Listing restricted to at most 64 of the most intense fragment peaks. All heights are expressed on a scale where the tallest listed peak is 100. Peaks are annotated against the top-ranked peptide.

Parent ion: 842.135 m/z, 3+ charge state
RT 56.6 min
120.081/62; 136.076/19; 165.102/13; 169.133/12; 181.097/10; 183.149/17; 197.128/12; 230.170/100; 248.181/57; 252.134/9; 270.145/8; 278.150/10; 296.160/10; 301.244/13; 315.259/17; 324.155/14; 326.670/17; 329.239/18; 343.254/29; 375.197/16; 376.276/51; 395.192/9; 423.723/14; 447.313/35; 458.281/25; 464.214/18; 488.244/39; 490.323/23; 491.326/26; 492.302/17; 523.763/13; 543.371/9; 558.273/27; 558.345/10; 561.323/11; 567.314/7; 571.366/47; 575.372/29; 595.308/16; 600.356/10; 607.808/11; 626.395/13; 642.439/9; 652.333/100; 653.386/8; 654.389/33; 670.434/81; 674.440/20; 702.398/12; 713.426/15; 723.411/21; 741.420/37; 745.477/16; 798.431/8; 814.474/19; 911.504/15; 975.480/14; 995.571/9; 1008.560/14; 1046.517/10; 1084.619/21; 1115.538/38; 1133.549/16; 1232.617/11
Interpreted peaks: y1 +K[TMT6plex] = 376.276, y2 +A = 447.313, y3 +Q = 575.372, y4 +V = 674.440, y5 +A = 745.477, y7 +SY = 995.571, b1 +[TMT6plex]-V = 329.239, b2 +Y = 492.302, b3 +C[Carbamidomethyl] = 652.333, b6 +PPE = 975.480, b7 +A = 1046.517, b8 +S = 1133.549, b9 +V = 1232.617, y3-NH3 = 558.345, b8-H2O = 1115.538, a1 = 301.244, int(PPE) = 324.155, int(PPEA) = 395.192, immonium Y = 136.076, cleaved tag = 230.170
Hits:
1. [TMT6plex]-VYC[Carbamidomethyl]PPEASVLLASYAVQAK[TMT6plex], high, 99%
PTMs: a TMT 6/10/11-plex tag on the N-terminus, carbamidomethylation on C3 and a TMT 6/10/11-plex tag on K19
Calculated monoisotopic mass: 2523.3813 Da
Explained intensity: 38%
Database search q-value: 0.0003
Protein: Merlin (Nf2, Q63648)
Protein's organism: Rattus norvegicus
Precursor neutral mass: 2523.383 Da
Order taken from the database: P4-E6, L10-A12, S13-Y14

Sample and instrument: The sample under study is from Rattus norvegicus. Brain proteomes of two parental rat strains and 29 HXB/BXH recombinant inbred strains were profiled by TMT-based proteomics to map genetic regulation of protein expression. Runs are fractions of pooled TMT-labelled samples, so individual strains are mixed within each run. Experimental condition: material: whole brain. Digest: trypsin. Fragmentation by HCD; spectra measured on Orbitrap Fusion.